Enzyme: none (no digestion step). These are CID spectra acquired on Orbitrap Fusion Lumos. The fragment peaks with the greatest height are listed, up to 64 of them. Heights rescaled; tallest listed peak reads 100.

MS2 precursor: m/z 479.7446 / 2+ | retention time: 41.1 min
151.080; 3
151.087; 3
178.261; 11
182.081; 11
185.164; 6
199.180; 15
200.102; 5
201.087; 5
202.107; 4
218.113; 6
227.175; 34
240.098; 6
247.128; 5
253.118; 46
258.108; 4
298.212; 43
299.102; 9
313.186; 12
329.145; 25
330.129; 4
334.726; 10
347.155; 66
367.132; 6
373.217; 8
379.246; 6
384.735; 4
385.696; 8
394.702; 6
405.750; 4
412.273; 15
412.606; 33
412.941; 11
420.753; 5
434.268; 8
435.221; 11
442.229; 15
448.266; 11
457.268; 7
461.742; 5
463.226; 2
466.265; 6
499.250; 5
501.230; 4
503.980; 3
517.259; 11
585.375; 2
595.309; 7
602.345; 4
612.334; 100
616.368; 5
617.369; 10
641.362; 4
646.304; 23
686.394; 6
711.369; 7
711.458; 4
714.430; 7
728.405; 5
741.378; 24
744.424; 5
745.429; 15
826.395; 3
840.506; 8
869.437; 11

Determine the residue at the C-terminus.
That is alanine (A).

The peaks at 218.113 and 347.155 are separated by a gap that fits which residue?
It works out to 129.042, which fits glutamate (E) (residue mass 129.043).

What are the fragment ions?
y2 218.113, y3 347.155, y5 517.259, y6 646.304, b3 313.186, b4 442.229, b5 499.250, b6 612.334, b7 741.378, b8 869.437, y2-H2O 200.102, y2-NH3 201.087, y3-H2O 329.145, y3-NH3 330.129, b6-NH3 595.309, int(QE-H2O) 240.098, int(QE) 258.108

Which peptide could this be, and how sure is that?
ALQEGLEQA
How sure: 0.99
Other possibilities: none

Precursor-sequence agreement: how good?
Compared with the calculated m/z (479.7456), the error amounts to -2.2 ppm.

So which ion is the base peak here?
At m/z 612.334 the ion is b6, which denotes the first 6 residues (ALQEGL), charge 1+.

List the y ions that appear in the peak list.
y2, y3, y5 and y6.

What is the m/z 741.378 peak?
The annotation at m/z 741.378 is b7, which stands for the first 7 residues (ALQEGLE), charge 1+.